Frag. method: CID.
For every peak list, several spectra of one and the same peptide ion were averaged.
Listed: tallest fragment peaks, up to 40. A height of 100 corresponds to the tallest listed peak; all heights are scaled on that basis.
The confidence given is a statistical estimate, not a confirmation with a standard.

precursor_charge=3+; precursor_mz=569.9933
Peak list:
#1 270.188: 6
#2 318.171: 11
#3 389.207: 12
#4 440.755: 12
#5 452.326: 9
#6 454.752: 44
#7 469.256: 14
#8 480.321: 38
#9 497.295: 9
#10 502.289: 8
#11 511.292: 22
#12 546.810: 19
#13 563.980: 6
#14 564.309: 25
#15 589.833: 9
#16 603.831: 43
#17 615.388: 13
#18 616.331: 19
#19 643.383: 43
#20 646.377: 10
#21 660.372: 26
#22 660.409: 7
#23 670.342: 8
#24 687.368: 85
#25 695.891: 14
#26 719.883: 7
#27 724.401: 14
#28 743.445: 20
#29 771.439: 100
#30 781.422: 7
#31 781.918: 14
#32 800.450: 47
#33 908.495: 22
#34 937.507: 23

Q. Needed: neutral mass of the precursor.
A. 1706.958 Da, obtained as 3 × (m/z − 1.00728).

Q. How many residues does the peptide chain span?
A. 15 residues long.

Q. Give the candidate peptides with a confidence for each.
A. RIPLYQHIANLAGNK (99%)

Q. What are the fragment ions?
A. b2 = 270.19, y3 = 318.17, y4 = 389.21, a4 = 452.33, b7^2 = 454.75, y9^2 = 469.26, b4 = 480.32, y5 = 502.29, b8^2 = 511.29, b9^2 = 546.81, precursor-H2O^3 = 563.98, precursor-NH3^3 = 564.31, b10^2 = 603.83, a5 = 615.39, y6 = 616.33, b5 = 643.38, b11^2 = 660.37, y7-NH3 = 670.34, y7 = 687.37, b12^2 = 695.89, y13^2 = 719.88, b13^2 = 724.40, a6 = 743.45, b6 = 771.44, b14^2 = 781.42, y8 = 800.45, b7 = 908.50, y9 = 937.51

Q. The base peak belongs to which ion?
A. m/z 771.439 is assigned as b6, that is, the first 6 residues (RIPLYQ), charge 1+.

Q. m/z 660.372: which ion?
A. It is b11^2 at m/z 660.372: the first 11 residues (RIPLYQHIANL), charge 2+.

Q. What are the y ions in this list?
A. y3, y4, y5, y6, y7, y8, y9 and y13.